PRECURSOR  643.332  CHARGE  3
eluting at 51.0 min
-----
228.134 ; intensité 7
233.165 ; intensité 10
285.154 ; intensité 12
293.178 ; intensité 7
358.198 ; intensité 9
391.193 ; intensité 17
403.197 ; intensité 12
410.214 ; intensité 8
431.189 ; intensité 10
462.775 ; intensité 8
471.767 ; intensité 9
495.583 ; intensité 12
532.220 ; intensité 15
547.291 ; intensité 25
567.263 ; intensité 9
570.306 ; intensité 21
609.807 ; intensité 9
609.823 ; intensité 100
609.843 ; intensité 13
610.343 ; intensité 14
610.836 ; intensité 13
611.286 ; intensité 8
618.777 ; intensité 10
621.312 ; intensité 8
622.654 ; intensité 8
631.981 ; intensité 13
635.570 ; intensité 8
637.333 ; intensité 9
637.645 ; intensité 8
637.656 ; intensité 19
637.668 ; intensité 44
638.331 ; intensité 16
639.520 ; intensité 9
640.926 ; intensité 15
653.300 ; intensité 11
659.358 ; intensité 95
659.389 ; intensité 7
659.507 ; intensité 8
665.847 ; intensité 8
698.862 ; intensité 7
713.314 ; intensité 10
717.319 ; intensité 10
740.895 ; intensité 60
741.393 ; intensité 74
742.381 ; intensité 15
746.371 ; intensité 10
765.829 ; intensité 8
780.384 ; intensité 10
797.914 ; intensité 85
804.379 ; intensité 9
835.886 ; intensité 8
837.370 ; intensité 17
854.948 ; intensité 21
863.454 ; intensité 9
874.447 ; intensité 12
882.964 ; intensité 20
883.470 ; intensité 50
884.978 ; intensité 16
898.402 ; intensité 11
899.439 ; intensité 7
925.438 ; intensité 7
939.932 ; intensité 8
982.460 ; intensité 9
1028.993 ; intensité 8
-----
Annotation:
y11++: 609.823
y12++: 659.358
y13++: 740.895
y14++: 797.914
y16++: 882.964
b5+: 611.286
y8-NH3++: 462.775
y16-NH3++: 874.447
b4-NH3+: 431.189
parent-H2O+++: 637.333
parent-NH3+++: 637.656
internal GLN: 285.154
y13++ isotope: 741.393
Call: YGLNYVSCSPFRVPVAR
Match confidence: 90%
Modified residues: none
Chemical formula: C88H134N24O23S
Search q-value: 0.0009
Protein: pyruvate, phosphate dikinase (NEF87_001511, A0ABY6HRP1)
Location: 863-879
Species: Candidatus Lokiarchaeum
Order not shown by the fragments: G2-L3, S7-R17

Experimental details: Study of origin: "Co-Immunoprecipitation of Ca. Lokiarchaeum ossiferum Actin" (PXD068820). This sample is of Candidatus Lokiarchaeum ossiferum origin. Conditions of this sample: material: formaldehyde-crosslinked cell lysate; treatment: anti-Lokiactin antibody pull-down; extract: immunoprecipitation, on-bead digest. Proteolytic enzyme: trypsin. Measured on timsTOF HT.